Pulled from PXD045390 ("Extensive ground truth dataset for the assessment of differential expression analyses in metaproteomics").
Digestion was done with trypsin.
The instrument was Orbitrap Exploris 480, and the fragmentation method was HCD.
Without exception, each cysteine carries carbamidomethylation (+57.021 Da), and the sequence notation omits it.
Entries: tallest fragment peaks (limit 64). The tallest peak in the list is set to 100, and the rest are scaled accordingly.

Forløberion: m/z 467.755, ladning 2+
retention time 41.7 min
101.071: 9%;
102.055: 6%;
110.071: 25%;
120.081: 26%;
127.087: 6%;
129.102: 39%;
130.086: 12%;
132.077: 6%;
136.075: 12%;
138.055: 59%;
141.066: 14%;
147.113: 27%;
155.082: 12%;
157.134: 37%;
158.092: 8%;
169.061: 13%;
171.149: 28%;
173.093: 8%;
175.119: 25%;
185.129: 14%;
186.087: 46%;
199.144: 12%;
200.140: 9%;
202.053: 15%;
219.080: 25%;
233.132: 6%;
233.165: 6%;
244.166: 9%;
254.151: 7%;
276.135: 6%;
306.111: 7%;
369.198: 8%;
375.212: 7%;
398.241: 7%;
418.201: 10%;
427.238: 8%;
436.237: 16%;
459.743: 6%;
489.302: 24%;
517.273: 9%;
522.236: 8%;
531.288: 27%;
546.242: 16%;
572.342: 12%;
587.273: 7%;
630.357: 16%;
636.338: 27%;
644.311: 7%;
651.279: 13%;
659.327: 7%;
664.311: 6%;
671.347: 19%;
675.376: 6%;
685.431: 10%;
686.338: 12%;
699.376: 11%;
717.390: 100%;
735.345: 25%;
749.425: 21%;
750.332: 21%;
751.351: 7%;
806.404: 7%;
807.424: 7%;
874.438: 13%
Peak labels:
mz,ion
147.11,y1 +K
489.30,y5
636.34,y6 +M[Oxidation]
749.43,y7 +I
375.21,y7^2
186.09,b2 +AN
129.10,y1-H2O
130.09,y1-NH3
572.34,y6-CH4SO
169.06,b2-NH3
158.09,a2
Interpretation: ANIM[Oxidation]ATAVK
Confidence in the match: 0.99
Formula: C39H71N11O13S
Calculated monoisotopic mass: 933.4954 Da
Backbone bonds with an ion: 4 of 8
Order taken from the database: A1-N2, A5-V8